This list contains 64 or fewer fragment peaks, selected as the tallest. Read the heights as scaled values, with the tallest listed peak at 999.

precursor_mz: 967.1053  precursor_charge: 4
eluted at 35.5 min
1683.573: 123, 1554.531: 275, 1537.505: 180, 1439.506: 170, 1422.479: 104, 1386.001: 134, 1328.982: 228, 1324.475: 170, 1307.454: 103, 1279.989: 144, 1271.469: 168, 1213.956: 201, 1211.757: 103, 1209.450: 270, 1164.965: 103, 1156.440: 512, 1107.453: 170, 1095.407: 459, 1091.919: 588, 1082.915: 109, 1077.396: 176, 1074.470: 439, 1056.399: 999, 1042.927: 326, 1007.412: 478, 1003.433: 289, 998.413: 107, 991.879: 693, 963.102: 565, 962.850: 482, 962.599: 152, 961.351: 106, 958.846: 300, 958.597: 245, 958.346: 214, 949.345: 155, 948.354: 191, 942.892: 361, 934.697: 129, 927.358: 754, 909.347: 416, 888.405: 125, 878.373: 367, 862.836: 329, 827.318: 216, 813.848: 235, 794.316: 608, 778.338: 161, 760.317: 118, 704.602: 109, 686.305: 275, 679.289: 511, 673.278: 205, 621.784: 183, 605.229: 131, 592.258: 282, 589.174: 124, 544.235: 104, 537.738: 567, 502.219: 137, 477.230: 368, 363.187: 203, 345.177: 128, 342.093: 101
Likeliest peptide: REEEESKDAPAES[+79.9663]DAEEEAEDDDNEGDDSDNESK 99%
PTMs: phosphorylation on S13
Formula: C144H218N41O82P
Monoisotopic mass: 3864.3887 Da
Precursor mass error: +0.9 ppm
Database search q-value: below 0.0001
Order not fixed by the main ion series: R1-E4, P10-A11, S13-D14, E25-G26, E32-K34
Fragment ions: 1056.399 b18^2, 927.358 b16^2, 991.879 b17^2, 794.316 y7, 1091.919 b19^2, 537.738 b9^2, 963.102 parent-NH3^4 iso1, 1156.440 b20^2, 679.289 y6, 962.850 parent-NH3^4, 1007.412 b18-H3PO4^2, 1095.407 y10, 1074.470 b9, 909.347 y8, 477.230 y4, 878.373 b16-H3PO4^2, 942.892 b17-H3PO4^2, 862.836 b15^2, 1042.927 b19-H3PO4^2, 1003.433 b8, 592.258 y5, 686.305 b12^2, 1554.531 y14, 1209.450 y11, 813.848 b15-H3PO4^2, 1328.982 b23^2, 827.318 b14^2, 673.278 b5, 363.187 y3, 1213.956 b21^2, 948.354 y9-H2O, 621.784 b11^2, 1537.505 y14-NH3, 1077.396 y10-H2O, 1107.453 b20-H3PO4^2, 1324.475 y12, 1439.506 y13, 1271.469 b22^2, 949.345 y9-NH3, 962.599 parent-H2O^4, 1279.989 b23-H3PO4^2, 502.219 b8^2, 1386.001 b24^2, 605.229 y11^2, 345.177 y3-H2O, 888.405 b7, 1683.573 y15, 760.317 b6, 1082.915 b19-H2O^2, 704.602 b18^3, 544.235 b4, 1422.479 y13-NH3, 1307.454 y12-NH3, 1164.965 b21-H3PO4^2

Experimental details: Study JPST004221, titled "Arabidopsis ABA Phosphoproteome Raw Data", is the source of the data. Sample species: Arabidopsis thaliana. Sample conditions: strain: Col-0; genotype: wild type; material: root; treatment: abscisic acid (ABA); dose: 50 µM; time: 0 min; extract: phosphopeptide enrichment (HAMMOC). For digestion, trypsin was used. The measurements used Q Exactive as the mass spectrometer and HCD for fragmentation.